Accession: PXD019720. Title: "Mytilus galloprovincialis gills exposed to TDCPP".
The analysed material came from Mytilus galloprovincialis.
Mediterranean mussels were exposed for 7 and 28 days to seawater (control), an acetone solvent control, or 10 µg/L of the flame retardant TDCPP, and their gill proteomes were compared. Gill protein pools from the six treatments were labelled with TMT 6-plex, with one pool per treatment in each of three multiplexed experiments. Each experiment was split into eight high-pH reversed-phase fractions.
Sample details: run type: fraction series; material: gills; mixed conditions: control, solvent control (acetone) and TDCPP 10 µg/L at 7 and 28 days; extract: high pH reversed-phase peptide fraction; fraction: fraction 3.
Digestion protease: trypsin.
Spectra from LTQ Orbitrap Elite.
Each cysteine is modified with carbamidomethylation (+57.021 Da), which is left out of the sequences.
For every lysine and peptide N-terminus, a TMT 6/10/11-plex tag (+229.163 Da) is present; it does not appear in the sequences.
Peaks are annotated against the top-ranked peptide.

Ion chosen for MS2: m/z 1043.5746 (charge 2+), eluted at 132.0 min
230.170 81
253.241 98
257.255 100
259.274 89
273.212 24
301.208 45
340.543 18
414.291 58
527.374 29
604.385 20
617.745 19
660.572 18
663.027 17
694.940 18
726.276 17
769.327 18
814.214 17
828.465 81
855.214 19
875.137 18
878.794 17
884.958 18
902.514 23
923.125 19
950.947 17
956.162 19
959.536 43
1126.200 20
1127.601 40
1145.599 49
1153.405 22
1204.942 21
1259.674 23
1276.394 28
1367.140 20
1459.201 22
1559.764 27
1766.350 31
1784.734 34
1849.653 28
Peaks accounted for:
230.170 → whole tag
828.465 → b6+
414.291 → b2+
1145.599 → y9+
301.208 → b1+
959.536 → y7+
527.374 → b3+
1559.764 → y13+
273.212 → a1+
902.514 → y6+
604.385 → y3+
884.958 → y15-NH3++
Putative peptide: ALIGEDIGEGPSNVEK, probability 0.99
Mods: only the fixed ones
Molecular formula: C85[13C]8H154N20[15N]2O31
Calculated monoisotopic mass: 2085.1359 Da
Mass error: -0.6 ppm
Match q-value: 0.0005
Measured neutral mass: 2085.135 Da